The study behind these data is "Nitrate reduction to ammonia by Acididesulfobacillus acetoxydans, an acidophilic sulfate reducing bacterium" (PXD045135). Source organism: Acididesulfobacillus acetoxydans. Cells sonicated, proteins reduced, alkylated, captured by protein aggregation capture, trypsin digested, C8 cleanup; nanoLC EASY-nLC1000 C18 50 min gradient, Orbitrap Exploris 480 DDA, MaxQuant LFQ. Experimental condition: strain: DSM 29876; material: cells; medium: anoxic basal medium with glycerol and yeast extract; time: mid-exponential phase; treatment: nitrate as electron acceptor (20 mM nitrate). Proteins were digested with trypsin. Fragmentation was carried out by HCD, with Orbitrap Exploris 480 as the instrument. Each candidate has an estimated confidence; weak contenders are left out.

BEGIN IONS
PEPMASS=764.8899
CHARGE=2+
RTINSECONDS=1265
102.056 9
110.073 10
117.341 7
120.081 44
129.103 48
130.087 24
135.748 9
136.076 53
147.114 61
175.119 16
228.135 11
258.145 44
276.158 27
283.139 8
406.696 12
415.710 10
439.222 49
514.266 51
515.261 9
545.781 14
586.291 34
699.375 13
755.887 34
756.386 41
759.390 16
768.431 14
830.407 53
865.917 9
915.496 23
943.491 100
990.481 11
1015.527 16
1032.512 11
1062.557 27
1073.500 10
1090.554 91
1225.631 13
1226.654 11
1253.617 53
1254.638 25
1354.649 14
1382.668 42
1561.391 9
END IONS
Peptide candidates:
#1 RLEDGSTALFYEK (0.99)
Mods: none
Molecular formula: C68H105N17O23
Bonds covered: 6 of 12
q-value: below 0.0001
Protein: Mannonate dehydratase (uxuA, A0A8S0XCL6)
Protein positions: 120-132
Taxon: Acididesulfobacillus acetoxydans
Neutral mass: 1527.765 Da
Order not shown by the fragments: R1-D4, G5-A8
Fragment assignments: {"immonium E": 102.06, "immonium F": 120.08, "y1-18": 129.10, "y1-17": 130.09, "immonium Y": 136.08, "y1": 147.11, "y2-18": 258.15, "y2": 276.16, "b8^2+": 415.71, "y3": 439.22, "b4": 514.27, "b10^2+": 545.78, "y4": 586.29, "y5": 699.38, "precursor-18^2+": 755.89, "precursor-18^2+ 13C": 756.39, "b8": 830.41, "a9": 915.50, "b9": 943.49, "b10": 1090.55, "a11": 1225.63, "b11": 1253.62, "b12": 1382.67}